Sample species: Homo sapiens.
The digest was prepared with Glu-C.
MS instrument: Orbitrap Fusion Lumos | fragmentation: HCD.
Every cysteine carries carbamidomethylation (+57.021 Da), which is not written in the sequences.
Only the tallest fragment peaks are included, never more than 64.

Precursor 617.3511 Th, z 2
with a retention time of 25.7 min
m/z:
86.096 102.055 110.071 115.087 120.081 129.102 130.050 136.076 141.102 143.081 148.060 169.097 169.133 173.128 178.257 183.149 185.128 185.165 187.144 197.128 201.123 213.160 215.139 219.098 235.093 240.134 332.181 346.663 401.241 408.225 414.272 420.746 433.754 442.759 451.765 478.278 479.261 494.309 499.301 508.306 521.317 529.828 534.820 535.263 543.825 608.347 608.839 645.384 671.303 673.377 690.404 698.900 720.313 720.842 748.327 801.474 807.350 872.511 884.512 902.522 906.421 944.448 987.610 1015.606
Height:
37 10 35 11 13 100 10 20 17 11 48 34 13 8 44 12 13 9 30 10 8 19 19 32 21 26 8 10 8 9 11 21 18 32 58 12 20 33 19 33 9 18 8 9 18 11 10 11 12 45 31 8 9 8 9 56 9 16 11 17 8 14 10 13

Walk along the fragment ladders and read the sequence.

Precursor m/z 617.3511 at 2+ works out to 1232.688 Da neutral mass.

y series | from C-terminus | start H2O + H+ (19.018):
y1 148.060: +129.042 = E
y2 219.098: +71.038 = A
y3 332.181: +113.083 = L/I
What remains between the final y ion and the whole peptide (MH+)? 901.51 = a gap of unknown composition

b ions read from the N-terminal end; the starting point is a proton (1.007):
b2 143.081: +142.074 = tentatively A + A
b? 673.377: +530.296 = a gap of unknown composition
b? 801.474: +128.097 = K
b? 902.522: +101.048 = T
b? 1015.606: +113.084 = L/I
From the final b ion to the full peptide (MH+, water subtracted): 200.08 = possibly A + E (order not shown)

The steps fix [gap 142.074][gap 530.296]KTLAE, where a mass stands for residues that they leave open. L is written for L/I.

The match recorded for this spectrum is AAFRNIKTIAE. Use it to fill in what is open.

AA weighs 142.074, for the gap of 142.074.
FRNI weighs 530.297, for the gap of 530.296.
Peptide mass: 1232.688 Da (calculated).

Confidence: firm, 99%
Ions assigned: y1 (148.060); y2 (219.098); y3 (332.181); b2 (143.081); b6 (673.377); b7 (801.474); b7^2+ (401.241); b8 (902.522); b8^2+ (451.765); b9 (1015.606); b9^2+ (508.306); b10^2+ (543.825); y1-H2O (130.050); b8-H2O (884.512); b8-H2O^2+ (442.759); b9-H2O^2+ (499.301); b10-H2O^2+ (534.820); a2 (115.087); a6 (645.384); a9 (987.610); precursor-H2O^2+ (608.347); precursor-NH3^2+ (608.839); int. KTIA (414.272); L/I immonium (86.096); E immonium (102.055); F immonium (120.081)